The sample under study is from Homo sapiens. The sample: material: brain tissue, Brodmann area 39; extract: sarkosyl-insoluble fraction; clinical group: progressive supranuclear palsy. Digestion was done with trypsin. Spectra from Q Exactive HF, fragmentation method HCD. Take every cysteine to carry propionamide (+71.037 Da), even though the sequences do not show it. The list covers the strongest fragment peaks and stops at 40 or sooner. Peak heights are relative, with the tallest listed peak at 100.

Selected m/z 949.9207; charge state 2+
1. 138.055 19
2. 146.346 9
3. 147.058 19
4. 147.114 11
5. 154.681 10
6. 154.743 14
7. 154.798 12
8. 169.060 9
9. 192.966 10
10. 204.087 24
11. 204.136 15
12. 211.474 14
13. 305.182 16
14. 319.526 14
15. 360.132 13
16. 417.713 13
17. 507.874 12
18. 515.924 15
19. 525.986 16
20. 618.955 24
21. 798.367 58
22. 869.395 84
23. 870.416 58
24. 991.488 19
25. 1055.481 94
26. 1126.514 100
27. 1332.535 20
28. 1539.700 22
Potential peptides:
  GQCGENLAWASYDQTGK, high
Precursor mass error: +0.2 ppm
Intensity explained: 57%
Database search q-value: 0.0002
From protein: Golgi-associated plant pathogenesis-related protein 1 (GLIPR2, Q9H4G4)
Location: 61-77
Peak annotations: y1 (147.114), b2-NH3 (169.060), y2 (204.136), y3 (305.182), b3 (360.132), y7 (798.367), y8 (869.395), y9 (1055.481), y10 (1126.514), y14 (1539.700)